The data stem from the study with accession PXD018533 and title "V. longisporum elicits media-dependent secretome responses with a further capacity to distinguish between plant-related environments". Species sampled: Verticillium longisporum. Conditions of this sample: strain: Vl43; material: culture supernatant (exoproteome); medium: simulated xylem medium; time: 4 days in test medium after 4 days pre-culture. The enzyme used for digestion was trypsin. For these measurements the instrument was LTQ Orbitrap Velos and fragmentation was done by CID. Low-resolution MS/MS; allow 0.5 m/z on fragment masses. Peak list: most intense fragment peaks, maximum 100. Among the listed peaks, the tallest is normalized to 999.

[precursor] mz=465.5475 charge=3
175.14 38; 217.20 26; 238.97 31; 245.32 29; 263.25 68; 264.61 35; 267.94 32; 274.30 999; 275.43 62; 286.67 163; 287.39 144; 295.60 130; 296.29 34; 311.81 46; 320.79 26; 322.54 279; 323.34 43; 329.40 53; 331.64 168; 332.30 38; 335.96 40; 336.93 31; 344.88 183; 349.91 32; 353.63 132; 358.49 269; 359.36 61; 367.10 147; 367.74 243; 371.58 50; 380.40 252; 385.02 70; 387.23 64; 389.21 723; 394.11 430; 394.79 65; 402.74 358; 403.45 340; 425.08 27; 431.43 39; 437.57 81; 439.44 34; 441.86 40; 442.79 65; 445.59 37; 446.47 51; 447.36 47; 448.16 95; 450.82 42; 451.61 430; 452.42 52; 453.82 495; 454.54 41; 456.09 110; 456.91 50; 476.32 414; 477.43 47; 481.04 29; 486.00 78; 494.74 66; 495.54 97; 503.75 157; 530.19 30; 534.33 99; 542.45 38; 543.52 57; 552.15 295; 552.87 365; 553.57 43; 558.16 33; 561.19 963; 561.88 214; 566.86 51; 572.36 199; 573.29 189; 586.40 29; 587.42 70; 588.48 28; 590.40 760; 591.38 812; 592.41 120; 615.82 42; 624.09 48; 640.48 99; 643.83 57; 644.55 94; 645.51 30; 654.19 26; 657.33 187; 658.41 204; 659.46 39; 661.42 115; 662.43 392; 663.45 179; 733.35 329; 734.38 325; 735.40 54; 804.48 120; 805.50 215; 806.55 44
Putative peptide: FDRDQ[Deamidated]AANSDVR
ID confidence: 85%
Lower-ranked matches: none
Elemental formula: C56H87N19O23
Calculated monoisotopic mass: 1393.6222 Da
Observed mass: 1393.621 Da
Stretches of unproven order: F1-D2, R3-D4
Annotation: y2 at 274.30, b10(2+) at 561.19, y5 at 590.40, y3 at 389.21, y4 at 476.32, b7(2+) at 403.45, b6(2+) at 367.74, b7 at 805.50, y5-18 at 572.36, b9(2+) at 503.75, y7(2+) at 367.10, y6 at 661.42, b4 at 534.33, b2 at 263.25, y10(2+) at 566.86, y4+i at 477.43, b7+i at 806.55, y1 at 175.14